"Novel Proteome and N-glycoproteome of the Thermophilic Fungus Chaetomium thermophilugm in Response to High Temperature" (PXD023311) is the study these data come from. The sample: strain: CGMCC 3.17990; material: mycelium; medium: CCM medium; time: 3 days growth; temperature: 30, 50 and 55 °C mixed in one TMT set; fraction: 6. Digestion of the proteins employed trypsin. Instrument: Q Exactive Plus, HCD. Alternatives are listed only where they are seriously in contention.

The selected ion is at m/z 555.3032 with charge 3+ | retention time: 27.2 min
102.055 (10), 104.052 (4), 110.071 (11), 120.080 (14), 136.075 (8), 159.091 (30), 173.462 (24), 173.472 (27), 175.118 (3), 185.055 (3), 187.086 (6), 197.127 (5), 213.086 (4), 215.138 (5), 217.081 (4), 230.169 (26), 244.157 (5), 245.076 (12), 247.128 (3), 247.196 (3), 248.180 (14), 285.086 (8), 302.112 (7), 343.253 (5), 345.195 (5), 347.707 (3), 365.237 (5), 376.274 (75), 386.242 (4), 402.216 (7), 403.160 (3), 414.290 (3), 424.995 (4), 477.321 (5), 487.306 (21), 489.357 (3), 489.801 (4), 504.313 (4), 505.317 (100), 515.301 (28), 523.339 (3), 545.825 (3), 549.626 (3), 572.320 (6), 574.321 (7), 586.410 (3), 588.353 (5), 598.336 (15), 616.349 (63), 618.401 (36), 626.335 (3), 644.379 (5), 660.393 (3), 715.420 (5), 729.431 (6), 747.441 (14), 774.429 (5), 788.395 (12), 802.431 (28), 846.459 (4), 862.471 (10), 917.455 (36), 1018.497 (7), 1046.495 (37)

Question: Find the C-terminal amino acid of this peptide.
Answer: K = lysine.

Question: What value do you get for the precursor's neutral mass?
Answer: Evaluating 3 × (m/z − 1.00728) gives 1662.888 Da.

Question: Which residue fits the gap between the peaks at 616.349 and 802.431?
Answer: The separation is 186.082, consistent with tryptophan (W) at residue mass 186.079.

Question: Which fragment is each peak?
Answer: y1 at 376.274, y2 at 505.317, y3 at 618.401, y4 at 747.441, y5 at 862.471, b1 at 345.195, b2 at 402.216, b3 at 515.301, b4 at 616.349, b5 at 802.431, b6 at 917.455, b7 at 1046.495, y2-H2O²⁺ at 244.157, y4-H2O at 729.431, b4-H2O at 598.336, a3 at 487.306, a4 at 588.353, a5 at 774.429, a7 at 1018.497, p-NH3³⁺ at 549.626, int. LT-H2O at 197.127, int. LT at 215.138, int. DE-CO at 217.081, int. DE at 245.076, int. WD at 302.112, int. TWD at 403.160, imm. E at 102.055, imm. W at 159.091, cleaved tag at 230.169

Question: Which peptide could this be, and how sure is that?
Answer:
1. [TMT6plex]-DGLTWDELEK[TMT6plex] [0.99]

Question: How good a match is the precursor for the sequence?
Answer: The theoretical m/z is 555.3030, which gives an error of +0.4 ppm.

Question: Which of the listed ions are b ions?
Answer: b1, b2, b3, b4, b5, b6 and b7.

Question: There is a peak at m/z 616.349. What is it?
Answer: Ion b4 is the peak at m/z 616.349: the first 4 residues (DGLT), charge 1+.